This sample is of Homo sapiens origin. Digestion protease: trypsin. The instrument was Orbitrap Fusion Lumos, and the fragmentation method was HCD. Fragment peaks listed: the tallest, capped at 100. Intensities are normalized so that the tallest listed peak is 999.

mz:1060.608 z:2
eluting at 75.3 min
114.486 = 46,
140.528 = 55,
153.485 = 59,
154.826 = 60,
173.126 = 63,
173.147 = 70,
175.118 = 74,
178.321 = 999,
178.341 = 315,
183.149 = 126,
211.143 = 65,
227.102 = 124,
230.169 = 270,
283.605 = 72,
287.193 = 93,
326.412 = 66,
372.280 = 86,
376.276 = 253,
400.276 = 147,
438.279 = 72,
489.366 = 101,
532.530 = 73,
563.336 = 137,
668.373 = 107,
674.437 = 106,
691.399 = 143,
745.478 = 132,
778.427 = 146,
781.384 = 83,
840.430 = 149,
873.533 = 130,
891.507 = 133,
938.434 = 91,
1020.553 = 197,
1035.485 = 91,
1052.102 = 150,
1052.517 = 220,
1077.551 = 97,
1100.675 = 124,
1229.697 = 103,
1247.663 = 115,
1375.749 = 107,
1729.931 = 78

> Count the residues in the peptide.
16 residues.

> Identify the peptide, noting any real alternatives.
* (tmt)-GIYQSLEGAVQAGQLK(tmt) (0.99)

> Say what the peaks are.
{"y1+ +K(tmt)": 376.276, "y2+ +L": 489.366, "y4+ +GQ": 674.437, "y5+ +A": 745.478, "y6+ +Q": 873.533, "y9+ +GAV": 1100.675, "y10+ +E": 1229.697, "b1+ +(tmt)-G": 287.193, "b2+ +I": 400.276, "b3+ +Y": 563.336, "b4+ +Q": 691.399, "b5+ +S": 778.427, "b6+ +L": 891.507, "b7+ +E": 1020.553, "b10+ +GAV": 1247.663, "b11+ +Q": 1375.749, "a2+": 372.280, "p-NH3++": 1052.102, "tag ion": 230.169}

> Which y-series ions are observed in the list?
y1, y2, y4, y5, y6, y9 and y10.

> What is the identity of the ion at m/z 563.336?
The identity of the m/z 563.336 peak is b3+: the first 3 residues (GIY), charge 1+.

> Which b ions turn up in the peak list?
b1, b2, b3, b4, b5, b6, b7, b10 and b11.

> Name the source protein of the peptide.
Plectin (PLEC, Q15149), residues 478 to 493.